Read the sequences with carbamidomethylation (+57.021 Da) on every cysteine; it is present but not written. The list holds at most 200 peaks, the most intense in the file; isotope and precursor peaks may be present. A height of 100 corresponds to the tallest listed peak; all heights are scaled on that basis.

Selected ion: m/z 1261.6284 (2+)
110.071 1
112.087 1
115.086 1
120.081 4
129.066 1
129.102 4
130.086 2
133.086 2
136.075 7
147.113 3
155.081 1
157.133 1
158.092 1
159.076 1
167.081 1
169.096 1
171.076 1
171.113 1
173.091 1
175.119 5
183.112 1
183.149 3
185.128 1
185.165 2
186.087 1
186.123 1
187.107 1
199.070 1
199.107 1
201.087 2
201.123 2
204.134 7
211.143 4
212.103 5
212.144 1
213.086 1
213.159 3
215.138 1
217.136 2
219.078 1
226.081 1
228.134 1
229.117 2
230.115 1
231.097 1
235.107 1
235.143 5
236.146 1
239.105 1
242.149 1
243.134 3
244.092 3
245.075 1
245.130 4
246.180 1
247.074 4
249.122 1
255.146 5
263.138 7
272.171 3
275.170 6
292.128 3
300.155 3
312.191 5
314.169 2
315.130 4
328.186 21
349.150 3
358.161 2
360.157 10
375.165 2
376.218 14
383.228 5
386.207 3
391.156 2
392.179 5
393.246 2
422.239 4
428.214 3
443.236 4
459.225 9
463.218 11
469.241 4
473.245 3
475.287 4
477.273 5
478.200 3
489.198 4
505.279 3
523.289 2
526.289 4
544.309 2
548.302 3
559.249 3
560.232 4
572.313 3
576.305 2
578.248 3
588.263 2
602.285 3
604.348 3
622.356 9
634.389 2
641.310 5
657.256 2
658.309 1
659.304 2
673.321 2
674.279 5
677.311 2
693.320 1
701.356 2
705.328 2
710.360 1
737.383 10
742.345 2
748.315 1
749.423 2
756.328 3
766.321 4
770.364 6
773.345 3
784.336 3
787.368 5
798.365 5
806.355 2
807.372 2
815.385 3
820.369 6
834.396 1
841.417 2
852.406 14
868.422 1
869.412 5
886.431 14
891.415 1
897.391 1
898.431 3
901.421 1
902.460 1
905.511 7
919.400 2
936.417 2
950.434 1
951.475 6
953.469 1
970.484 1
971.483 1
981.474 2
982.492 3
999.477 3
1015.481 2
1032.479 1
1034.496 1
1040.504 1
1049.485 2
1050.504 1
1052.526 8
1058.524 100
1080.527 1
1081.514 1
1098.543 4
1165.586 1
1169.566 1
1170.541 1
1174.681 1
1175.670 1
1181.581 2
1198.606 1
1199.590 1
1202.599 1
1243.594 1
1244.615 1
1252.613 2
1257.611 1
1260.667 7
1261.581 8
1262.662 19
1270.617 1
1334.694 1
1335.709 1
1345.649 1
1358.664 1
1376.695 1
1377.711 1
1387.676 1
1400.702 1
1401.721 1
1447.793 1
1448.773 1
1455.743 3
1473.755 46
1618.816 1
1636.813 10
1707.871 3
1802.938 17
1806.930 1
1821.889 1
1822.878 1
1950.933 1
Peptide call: VLDMIENAYPNPLTVDDFVTAGK - almost certain
Mods: none
Elemental formula: C113H176N26O37S
Monoisotopic mass: 2521.2410 Da
Precursor mass error: +0.5 ppm
Matched intensity: 42%
Cleavages seen: 19 of 22
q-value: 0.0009
Residues whose order the peaks leave open: V1-L2, N11-L13
Fragment annotation:
120.081  F immonium
129.102  y1-H2O
130.086  y1-NH3
136.075  Y immonium
147.113  y1
185.165  a2
186.123  y2-H2O
187.107  y2-NH3
204.134  y2
212.103  TAG-H2O internal
213.159  b2
230.115  TAG internal
275.170  y3
312.191  PLT internal
315.130  ENA internal
328.186  b3
349.150  NAY internal
360.157  LDM internal
375.165  YPN internal
376.218  y4
422.239  PNPL internal
428.214  IENA internal
459.225  b4
463.218  DFVT internal
473.245  LDMI internal
475.287  y5
489.198  DMIE internal
523.289  PNPLT internal
526.289  PLTVD internal
572.313  b5
604.348  y6-H2O
622.356  y6
641.310  PLTVDD internal
701.356  b6
737.383  y7
798.365  b7-NH3
815.385  b7
834.396  y8-H2O
852.406  y8
868.422  b8-H2O
869.412  b8-NH3
886.431  b8
951.475  y9
1032.479  b9-NH3
1049.485  b9
1052.526  y10
1252.613  precursor-H2O²⁺
1376.695  y13
1455.743  y14-H2O
1473.755  y14
1618.816  y15-H2O
1636.813  y15
1707.871  y16
1821.889  y17
1822.878  y17 13C
1950.933  y18

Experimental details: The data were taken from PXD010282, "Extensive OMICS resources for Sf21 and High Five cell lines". Organisms in this study: Spodoptera frugiperda and Trichoplusia ni. The sample: strain: Sf21; material: cells; extract: tryptic peptides, high pH reversed-phase prefractionated; method: MaxQuant Andromeda peak list, HCD FTMS. The digesting enzyme was trypsin. The software merged each recognised isotope cluster into one peak at charge 1.